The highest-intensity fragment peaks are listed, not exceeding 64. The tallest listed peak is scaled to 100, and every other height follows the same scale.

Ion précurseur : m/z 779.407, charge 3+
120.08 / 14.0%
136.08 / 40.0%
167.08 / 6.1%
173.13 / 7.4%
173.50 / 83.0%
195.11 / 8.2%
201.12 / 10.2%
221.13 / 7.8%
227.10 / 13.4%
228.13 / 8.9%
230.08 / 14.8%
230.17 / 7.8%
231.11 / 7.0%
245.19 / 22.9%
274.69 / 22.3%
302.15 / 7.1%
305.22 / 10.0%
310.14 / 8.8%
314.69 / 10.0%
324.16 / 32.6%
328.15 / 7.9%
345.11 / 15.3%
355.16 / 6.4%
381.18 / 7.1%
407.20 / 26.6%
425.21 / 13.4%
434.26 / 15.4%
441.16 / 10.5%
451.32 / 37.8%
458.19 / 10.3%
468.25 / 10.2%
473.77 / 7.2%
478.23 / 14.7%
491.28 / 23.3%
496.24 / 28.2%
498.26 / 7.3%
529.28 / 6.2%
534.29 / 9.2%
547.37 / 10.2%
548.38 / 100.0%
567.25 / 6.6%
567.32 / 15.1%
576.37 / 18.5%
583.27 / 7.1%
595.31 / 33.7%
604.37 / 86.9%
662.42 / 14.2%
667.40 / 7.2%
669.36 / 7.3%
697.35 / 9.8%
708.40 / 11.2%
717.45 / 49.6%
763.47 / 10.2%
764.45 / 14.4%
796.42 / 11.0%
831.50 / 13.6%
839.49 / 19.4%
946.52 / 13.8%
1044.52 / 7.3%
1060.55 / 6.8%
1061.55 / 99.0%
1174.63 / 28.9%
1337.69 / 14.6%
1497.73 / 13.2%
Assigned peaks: 136.08 = imm Y, 245.19 = y2, 305.22 = cleaved tag, 310.14 = internal-PET-H2O, 324.16 = internal-PPE, 328.15 = internal-PET, 345.11 = internal-NDD, 425.21 = internal-PPET, 434.26 = b1, 458.19 = internal-LNDD, 491.28 = b2, 496.24 = internal-PPETA, 498.26 = internal-PETAV, 576.37 = a3, 595.31 = internal-PPETAV, 604.37 = b3, 717.45 = b4, 831.50 = b5, 839.49 = y8, 946.52 = b6, 1044.52 = b7-NH3, 1061.55 = b7, 1174.63 = b8, 1337.69 = b9, 1497.73 = b10
Rank 1: (tmtpro)-EGILNDDIYC(cam)PPETAVLL (0.99)
Calculated monoisotopic mass: 2335.1942 Da | Matched intensity: 52% | Cleavages seen: 11 of 17 | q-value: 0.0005 | Taxon: Mus musculus | Precursor neutral mass: 2335.199 Da | Residues whose order the peaks leave open: P11-V16

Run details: The sample was obtained from Mus musculus. The peptides result from digestion with trypsin. Instrument used: Orbitrap Fusion. Fragmentation used: HCD.